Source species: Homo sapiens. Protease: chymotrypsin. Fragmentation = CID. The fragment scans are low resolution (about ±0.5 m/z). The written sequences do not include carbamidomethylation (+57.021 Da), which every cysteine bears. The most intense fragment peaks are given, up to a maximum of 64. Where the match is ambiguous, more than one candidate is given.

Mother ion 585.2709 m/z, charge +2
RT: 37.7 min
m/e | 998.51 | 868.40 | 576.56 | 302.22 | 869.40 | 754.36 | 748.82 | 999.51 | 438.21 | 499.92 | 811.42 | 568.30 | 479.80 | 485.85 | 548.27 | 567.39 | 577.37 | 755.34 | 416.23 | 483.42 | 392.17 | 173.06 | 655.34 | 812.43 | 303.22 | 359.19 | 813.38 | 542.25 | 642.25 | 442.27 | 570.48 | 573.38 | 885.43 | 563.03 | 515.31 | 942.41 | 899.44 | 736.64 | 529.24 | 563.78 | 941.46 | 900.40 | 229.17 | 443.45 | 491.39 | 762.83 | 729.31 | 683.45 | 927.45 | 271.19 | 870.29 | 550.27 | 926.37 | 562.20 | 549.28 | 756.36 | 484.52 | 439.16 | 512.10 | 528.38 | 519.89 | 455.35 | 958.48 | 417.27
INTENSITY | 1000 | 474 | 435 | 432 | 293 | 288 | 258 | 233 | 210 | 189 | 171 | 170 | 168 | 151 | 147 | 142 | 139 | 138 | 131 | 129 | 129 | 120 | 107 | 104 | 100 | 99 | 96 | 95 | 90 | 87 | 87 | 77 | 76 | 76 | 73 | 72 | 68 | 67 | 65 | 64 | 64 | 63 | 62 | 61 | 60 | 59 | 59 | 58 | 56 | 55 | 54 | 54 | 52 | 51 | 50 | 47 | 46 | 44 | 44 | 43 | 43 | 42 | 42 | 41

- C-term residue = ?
  W = tryptophan.

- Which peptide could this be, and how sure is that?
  {"RNPDGDVGGPW": "99%"}

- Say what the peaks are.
  y2	302.22
y3	359.19
y4	416.23
y5	515.31
y9	899.44
b2	271.19
b6	655.34
b7	754.36
b8	811.42
b9	868.40
a4	455.35
b10++ or b4	483.42
p-H2O++	576.56
y4 iso1	417.27
b7 iso1	755.34
b8 iso1	812.43
b9 iso1	869.40

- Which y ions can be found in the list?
  y2, y3, y4, y5 and y9.

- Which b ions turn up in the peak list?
  b2, b6, b7, b8 and b9.

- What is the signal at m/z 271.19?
  That peak, m/z 271.19, is b2: the first 2 residues (RN), charge 1+.

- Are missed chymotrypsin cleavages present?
  None.